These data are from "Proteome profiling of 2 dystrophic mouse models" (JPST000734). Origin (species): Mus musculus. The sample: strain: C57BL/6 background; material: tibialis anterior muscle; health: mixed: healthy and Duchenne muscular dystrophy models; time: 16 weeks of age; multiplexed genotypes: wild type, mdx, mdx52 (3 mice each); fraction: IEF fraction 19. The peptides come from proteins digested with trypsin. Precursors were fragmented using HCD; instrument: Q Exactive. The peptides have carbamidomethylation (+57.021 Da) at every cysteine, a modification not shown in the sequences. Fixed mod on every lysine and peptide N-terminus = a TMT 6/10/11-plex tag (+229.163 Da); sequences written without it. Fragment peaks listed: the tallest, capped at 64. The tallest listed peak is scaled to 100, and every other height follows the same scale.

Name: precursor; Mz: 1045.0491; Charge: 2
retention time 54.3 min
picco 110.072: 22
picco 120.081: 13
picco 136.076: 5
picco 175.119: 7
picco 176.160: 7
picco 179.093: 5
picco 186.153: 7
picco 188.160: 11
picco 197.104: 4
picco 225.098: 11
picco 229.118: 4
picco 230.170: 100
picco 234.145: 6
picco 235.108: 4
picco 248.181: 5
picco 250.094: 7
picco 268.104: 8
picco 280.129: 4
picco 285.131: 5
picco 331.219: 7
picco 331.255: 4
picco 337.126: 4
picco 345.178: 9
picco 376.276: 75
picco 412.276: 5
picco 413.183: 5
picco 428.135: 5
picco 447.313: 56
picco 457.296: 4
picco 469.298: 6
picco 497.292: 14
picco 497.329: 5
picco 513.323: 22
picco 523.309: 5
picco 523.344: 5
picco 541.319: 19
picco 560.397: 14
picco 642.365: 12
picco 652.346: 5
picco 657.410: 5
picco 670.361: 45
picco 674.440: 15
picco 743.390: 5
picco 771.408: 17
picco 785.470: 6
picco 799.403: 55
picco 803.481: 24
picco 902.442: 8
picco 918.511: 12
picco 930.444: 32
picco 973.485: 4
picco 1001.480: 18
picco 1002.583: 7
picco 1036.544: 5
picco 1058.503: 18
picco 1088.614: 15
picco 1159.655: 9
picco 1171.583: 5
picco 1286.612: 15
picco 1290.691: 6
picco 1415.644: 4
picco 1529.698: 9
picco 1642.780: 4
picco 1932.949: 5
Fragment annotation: y(1) +K = 376.276 | y(2) +A = 447.313 | y(3) +I = 560.397 | y(4) +N = 674.440 | y(5) +E = 803.481 | y(6) +D = 918.511 | y(8) +GL = 1088.614 | y(9) +A = 1159.655 | y(10) +M = 1290.691 | b(3) +N[-17.0265]LT = 541.319 | b(4) +E = 670.361 | b(5) +E = 799.403 | b(6) +M = 930.444 | b(7) +A = 1001.480 | b(8) +G = 1058.503 | b(9) +L = 1171.583 | b(10) +D = 1286.612 | b(11) +E = 1415.644 | b(12) +N = 1529.698 | b(13) +I = 1642.780 | y(4)-NH3 = 657.410 | y(5)-H2O = 785.470 | b(3)-H2O = 523.309 | b(4)-H2O = 652.346 | a(2) = 412.276 | a(3) = 513.323 | a(4) = 642.365 | a(5) = 771.408 | a(7) = 973.485 | p-NH3++ = 1036.544 | int(LD) = 229.118 | cleaved tag = 230.170
Potential peptides:
  N[-17.0265]LTEEMAGLDENIAK - 45%
Neutral mass: 2088.084 Da